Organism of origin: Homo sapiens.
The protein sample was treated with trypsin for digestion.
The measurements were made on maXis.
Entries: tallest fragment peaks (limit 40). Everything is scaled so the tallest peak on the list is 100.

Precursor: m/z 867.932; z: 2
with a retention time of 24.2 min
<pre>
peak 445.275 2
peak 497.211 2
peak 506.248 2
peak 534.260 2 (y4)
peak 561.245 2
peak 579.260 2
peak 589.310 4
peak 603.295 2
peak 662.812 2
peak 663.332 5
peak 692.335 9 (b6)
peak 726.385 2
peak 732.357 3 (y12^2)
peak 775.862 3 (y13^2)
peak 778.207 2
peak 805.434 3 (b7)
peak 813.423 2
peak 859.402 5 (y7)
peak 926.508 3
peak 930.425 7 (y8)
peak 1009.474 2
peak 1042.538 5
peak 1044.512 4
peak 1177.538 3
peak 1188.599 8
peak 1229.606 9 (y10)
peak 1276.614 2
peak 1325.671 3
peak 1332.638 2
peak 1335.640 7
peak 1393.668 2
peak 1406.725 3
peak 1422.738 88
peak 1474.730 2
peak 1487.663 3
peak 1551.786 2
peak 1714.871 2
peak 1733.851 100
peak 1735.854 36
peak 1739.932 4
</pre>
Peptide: ALSAYWIASHTTEER, medium
Observed mass: 1733.849 Da